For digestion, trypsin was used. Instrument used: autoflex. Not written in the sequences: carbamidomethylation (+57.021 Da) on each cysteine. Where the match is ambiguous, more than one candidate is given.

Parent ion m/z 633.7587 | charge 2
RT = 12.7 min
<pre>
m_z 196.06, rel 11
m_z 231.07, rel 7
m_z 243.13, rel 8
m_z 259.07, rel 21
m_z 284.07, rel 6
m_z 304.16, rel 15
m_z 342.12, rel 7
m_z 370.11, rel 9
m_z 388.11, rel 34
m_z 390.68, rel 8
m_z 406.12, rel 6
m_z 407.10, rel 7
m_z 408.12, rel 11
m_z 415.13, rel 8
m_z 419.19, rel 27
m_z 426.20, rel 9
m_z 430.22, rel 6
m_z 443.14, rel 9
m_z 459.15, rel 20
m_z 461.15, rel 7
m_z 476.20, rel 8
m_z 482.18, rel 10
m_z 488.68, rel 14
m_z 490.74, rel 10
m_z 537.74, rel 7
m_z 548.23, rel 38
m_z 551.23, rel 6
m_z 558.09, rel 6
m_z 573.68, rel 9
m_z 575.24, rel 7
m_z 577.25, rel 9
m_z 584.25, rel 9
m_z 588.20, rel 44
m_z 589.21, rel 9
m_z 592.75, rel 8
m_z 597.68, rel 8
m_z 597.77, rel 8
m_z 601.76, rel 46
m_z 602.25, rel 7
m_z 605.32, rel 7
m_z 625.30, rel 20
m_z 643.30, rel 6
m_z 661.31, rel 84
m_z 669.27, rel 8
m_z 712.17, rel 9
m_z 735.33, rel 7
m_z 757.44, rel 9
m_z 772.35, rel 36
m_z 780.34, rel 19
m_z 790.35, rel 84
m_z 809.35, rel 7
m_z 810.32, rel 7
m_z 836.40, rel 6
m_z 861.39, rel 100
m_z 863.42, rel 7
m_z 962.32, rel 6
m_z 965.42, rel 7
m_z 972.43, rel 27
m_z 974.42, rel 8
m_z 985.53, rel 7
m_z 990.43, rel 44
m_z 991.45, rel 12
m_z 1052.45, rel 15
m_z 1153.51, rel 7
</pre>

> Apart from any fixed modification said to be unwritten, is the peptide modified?
Yes. Reportable: oxidation on M2.

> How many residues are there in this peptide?
Number of residues: 10.

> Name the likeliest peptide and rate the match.
EM(ox)EAELEDER
Confidence in the match: 99%

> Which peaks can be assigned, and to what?
243.13: EL internal; 259.07: b2-18; 304.16: y2; 388.11: b3-18; 406.12: b3; 419.19: y3; 459.15: b4-18; 548.23: y4; 588.20: b5-18; 643.30: y5-18; 661.31: y5; 772.35: y6-18; 790.35: y6; 861.39: y7; 972.43: y8-18; 990.43: y8

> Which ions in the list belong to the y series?
y2, y3, y4, y5, y6, y7 and y8.

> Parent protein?
Myosin-9 (MYH9, P35579), residues 1593 to 1602.

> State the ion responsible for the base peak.
The ion at m/z 861.39 is y7, corresponding to the last 7 residues (AELEDER), charge 1+.